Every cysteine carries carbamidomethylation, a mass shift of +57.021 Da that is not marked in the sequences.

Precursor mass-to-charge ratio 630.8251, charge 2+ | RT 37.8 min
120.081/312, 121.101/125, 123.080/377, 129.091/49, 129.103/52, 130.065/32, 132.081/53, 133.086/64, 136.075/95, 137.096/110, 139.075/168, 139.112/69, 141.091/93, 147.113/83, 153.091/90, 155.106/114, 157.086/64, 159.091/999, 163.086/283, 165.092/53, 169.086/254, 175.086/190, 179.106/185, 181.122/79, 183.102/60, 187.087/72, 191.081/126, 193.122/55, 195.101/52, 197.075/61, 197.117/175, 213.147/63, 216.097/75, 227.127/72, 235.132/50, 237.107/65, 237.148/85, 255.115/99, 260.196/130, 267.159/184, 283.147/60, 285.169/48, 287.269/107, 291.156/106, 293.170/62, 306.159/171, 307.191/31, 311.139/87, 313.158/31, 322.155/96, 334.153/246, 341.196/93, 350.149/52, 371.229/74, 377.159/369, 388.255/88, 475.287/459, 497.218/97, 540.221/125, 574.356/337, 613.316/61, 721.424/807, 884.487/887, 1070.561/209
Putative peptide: (carb)-FWYFVSQLK (near certain, 99%)
Molecular formula: C64H85N13O14
Monoisotopic mass: 1259.6339 Da
Error: +1.4 ppm
Intensity explained: 58%
Bonds covered: 8 of 8
Protein match: Large ribosomal subunit protein eL20 (RPL18A, Q02543)
Protein positions: 44-52
Organism: Homo sapiens
Precursor neutral mass: 1259.636 Da
Stretches of unproven order: none
Fragment annotation:
120.081: imm(F)
129.103: y1-H2O
136.075: imm(Y)
147.113: y1
159.091: imm(W)
163.086: a1
191.081: b1
216.097: int(SQ)
260.196: y2
311.139: int(YF)
322.155: int(WY-CO)
350.149: int(WY)
371.229: y3-NH3
377.159: b2
388.255: y3
475.287: y4
497.218: int(WYF)
540.221: b3
574.356: y5
721.424: y6
884.487: y7
1070.561: y8

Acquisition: This one is from Homo sapiens. Experimental condition: run type: fraction series; strain: HEK293; material: cells; fraction: 09. Enzymatic digestion was performed using trypsin. Fragmentation used: HCD.